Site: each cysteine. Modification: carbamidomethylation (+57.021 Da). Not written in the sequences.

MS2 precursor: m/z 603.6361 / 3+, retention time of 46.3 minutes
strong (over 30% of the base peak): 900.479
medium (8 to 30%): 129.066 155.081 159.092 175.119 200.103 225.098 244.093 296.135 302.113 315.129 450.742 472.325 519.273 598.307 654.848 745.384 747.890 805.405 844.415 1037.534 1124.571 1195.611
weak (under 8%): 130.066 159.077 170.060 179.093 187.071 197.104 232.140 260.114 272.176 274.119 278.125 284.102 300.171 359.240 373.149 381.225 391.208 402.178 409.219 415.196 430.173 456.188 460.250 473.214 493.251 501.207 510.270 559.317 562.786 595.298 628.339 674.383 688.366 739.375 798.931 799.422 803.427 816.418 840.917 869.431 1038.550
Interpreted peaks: 129.066 -> b2; 159.077 -> internal AS; 159.092 -> imm(W); 175.119 -> y1; 187.071 -> internal AD; 197.104 -> internal SH-CO; 200.103 -> b3; 225.098 -> internal SH; 244.093 -> internal GAD; 272.176 -> internal WL-CO; 274.119 -> internal DW-CO; 278.125 -> internal ASH-H2O; 296.135 -> internal ASH; 300.171 -> internal WL; 302.113 -> internal DW; 315.129 -> b4; 359.240 -> y3; 373.149 -> internal ADW; 409.219 -> internal LASH; 415.196 -> internal DWL; 430.173 -> internal GADW; 450.742 -> y8 2+; 472.325 -> y4; 473.214 -> a5; 501.207 -> b5; 510.270 -> y9-H2O 2+; 519.273 -> y9 2+; 562.786 -> y10 2+; 598.307 -> y11 2+; 654.848 -> y12 2+; 674.383 -> y6; 739.375 -> y13-NH3 2+; 747.890 -> y13 2+; 803.427 -> y7; 805.405 -> y14 2+; 840.917 -> y15 2+; 869.431 -> y16 2+; 900.479 -> y8; 1037.534 -> y9; 1124.571 -> y10; 1195.611 -> y11
Proposed sequence: AGADWLASHPESDLIAR
Probability correct: 0.99
Elemental formula: C79H121N23O26 | Theoretical neutral mass: 1807.8853 Da | Mass error: +0.6 ppm | Intensity explained: 83% | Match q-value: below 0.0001 | Measured neutral mass: 1807.886 Da | Residues whose order the peaks leave open: S12-D13, I15-A16
Probable second peptide in the scan: RDGVTVTDFAGEVVEGR, 3+, precursor 602.97. Ions: 232.140 -> y2; 460.250 -> y4; 559.317 -> y5; 628.339 -> b6; 688.366 -> y6; 745.384 -> y7; 816.418 -> y8; 844.415 -> b8

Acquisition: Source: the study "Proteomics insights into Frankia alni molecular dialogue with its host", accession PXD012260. Organism(s): Frankia alni ACN14a. Experimental condition: strain: ACN14a. Proteins were proteolysed with trypsin. For these measurements the instrument was Q Exactive.